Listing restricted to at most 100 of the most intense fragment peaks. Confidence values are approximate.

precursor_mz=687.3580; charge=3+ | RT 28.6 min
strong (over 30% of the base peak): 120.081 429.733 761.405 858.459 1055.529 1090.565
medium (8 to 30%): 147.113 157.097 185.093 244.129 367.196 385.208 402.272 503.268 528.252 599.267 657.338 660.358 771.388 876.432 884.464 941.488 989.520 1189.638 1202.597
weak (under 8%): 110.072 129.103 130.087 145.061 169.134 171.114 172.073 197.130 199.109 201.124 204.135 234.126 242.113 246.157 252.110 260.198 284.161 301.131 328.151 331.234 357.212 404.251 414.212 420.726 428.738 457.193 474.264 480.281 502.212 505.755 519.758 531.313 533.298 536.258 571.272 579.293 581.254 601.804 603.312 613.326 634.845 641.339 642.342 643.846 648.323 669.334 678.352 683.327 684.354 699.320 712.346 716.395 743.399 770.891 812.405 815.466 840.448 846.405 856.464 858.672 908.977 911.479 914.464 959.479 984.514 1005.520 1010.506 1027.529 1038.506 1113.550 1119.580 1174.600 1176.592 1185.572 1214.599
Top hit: SGVLYHNLGNFPTEEAAIK
Probability correct: 99%
Alternative assignments: none
Bonds covered: 16 of 18 | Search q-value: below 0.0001 | Protein: Conserved hypothetical archaeal protein (MMP1637, Q6LWR9) | Protein positions: 90-108 | Neutral mass: 2059.052 Da | Order not shown by the fragments: S1-G2, N7-L8
Fragment matches:
- imm(H), 110.072
- imm(F), 120.081
- y1-H2O, 129.103
- y1-NH3, 130.087
- b2, 145.061
- y1, 147.113
- internal GV, 157.097
- internal LG, 171.114
- internal GN, 172.073
- internal PT, 199.109
- b3, 244.129
- internal HN, 252.110
- y2, 260.198
- internal YH, 301.131
- internal PTE, 328.151
- y3, 331.234
- b4, 357.212
- y4, 402.272
- internal LYH, 414.212
- y8-H2O 2+, 420.726
- y8 2+, 429.733
- internal PTEE, 457.193
- y9 2+, 503.268
- b10-NH3 2+, 519.758
- y5, 531.313
- internal PTEEAA, 599.267
- b11 2+, 601.804
- y6-H2O, 642.342
- b6, 657.338
- y6, 660.358
- y7-H2O, 743.399
- y7, 761.405
- y14 2+, 770.891
- y8-H2O, 840.448
- a8, 856.464
- y8, 858.459
- b8, 884.464
- b9, 941.488
- y9, 1005.520
- a10, 1027.529
- b10-NH3, 1038.506
- b10, 1055.529
- y10, 1119.580
- a11, 1174.600
- y11, 1176.592
- b11-NH3, 1185.572
- b11, 1202.597
Apparently also in the isolation window: SPVTIDIDESIGK, charge 2, m/z 687.36; its peaks: b2 185.093, y2 204.135, b3 284.161, b4 385.208, y4 404.251, y5 533.298, y6 648.323, y8 876.432, y9 989.520, y10 1090.565, y11 1189.638

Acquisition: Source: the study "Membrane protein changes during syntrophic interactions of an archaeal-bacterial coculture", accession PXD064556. Species in the dataset: Nitratidesulfovibrio vulgaris str. Hildenborough and Methanococcus maripaludis S2. Conditions of this sample: treatment: monoculture; material: whole cells; medium: CCMA medium, anaerobic, 37 °C; time: stationary phase. Proteins were cut into peptides with trypsin. Acquisition details: instrument Orbitrap Exploris 480, fragmentation HCD.